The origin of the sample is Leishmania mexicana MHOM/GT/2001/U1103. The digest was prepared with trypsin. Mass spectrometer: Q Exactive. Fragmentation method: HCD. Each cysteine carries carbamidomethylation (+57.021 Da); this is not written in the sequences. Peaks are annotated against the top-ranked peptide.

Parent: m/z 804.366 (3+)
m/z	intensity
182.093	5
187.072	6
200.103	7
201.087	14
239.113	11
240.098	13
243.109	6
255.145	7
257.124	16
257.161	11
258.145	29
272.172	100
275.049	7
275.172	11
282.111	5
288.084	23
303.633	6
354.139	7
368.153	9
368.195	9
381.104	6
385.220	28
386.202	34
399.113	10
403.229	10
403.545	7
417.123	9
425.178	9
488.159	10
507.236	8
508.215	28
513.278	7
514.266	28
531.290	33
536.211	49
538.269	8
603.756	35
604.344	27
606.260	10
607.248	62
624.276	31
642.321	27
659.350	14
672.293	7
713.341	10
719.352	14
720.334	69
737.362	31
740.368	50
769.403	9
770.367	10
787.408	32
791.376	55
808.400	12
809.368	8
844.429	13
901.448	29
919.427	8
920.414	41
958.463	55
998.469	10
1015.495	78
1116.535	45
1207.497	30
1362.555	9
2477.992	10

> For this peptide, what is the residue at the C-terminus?
Lysine, K.

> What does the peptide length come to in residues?
It contains 24 residues.

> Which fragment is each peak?
mz,ion
182.093,b2-H2O+
187.072,internal EG
200.103,b2+
201.087,internal AE
243.109,internal GGQ
257.124,internal QQ
257.161,y2-H2O+
258.145,y2-NH3+
275.172,y2+
288.084,internal GDD
303.633,b6-H2O++
354.139,internal ESH
385.220,y3-H2O+
386.202,y3-NH3+
403.229,y3+
417.123,internal EGDD
425.178,internal AESH
513.278,y4-H2O+
514.266,y4-NH3+
531.290,y4+
536.211,b5-NH3+
603.756,b12-H2O++
606.260,b6-H2O+
607.248,b6-NH3+
624.276,b6+
642.321,y5-NH3+
659.350,y5+
719.352,b7-H2O+
720.334,b7-NH3+
737.362,b7+
787.408,y6+
791.376,b8-NH3+
808.400,b8+
844.429,y7+
901.448,y8+
919.427,b9-H2O+
920.414,b9-NH3+
958.463,y9+
998.469,y20++
1015.495,y10+
1116.535,y11+
1207.497,b12-NH3+

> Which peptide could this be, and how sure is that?
* QAESHALAEGDDATGGGGQQQQQK: 99%